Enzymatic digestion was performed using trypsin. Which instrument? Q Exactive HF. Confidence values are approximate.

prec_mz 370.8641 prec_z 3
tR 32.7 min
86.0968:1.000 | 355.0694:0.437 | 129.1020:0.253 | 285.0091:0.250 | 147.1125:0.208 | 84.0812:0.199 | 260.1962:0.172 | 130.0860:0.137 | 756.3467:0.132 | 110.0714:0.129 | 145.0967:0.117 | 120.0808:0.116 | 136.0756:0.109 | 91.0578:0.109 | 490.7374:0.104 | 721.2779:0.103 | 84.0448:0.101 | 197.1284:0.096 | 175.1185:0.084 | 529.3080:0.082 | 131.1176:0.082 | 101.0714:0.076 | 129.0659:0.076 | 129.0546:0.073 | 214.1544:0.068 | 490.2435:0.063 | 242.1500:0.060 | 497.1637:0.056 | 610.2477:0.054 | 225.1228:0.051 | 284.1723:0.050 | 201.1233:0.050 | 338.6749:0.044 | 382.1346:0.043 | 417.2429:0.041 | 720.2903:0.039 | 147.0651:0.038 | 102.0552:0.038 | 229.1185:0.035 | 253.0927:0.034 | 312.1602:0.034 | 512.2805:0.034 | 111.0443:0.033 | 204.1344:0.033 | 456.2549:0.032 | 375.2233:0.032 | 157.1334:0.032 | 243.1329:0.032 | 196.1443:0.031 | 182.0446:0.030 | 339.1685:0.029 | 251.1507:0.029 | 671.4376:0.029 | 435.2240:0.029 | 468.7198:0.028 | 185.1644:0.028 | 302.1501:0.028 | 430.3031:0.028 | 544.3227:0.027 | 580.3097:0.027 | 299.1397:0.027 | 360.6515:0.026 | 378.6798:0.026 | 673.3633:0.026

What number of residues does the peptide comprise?
9 residues in total.

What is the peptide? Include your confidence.
IQIDEHDLK - 0.99

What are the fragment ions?
E-H2O immonium = 84.0448, K-NH3 immonium = 84.0812, L/I immonium = 86.0968, Q immonium = 101.0714, E immonium = 102.0552, H immonium = 110.0714, y1-H2O = 129.1020, y1-NH3 = 130.0860, y1 = 147.1125, a2 = 214.1544, b2-NH3 = 225.1228, b2 = 242.1500, y2 = 260.1962, y5-H2O 2+ = 312.1602, y3 = 375.2233, y6 2+ = 378.6798, internal DEH = 382.1346, y7 2+ = 435.2240, y8-H2O 2+ = 490.2435, y8-NH3 2+ = 490.7374, internal DEHD = 497.1637, y4 = 512.2805, y6 = 756.3467

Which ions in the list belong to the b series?
b2.

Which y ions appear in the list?
y1, y2, y3, y4, y6 and y7.

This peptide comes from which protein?
Serpin domain-containing protein (A0A7M7QY50), residues 256 to 264 (not unique: other genes encoding it, 4).

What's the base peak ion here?
Ion: L/I immonium. m/z: 86.0968. Corresponds to the immonium ion of leucine or isoleucine.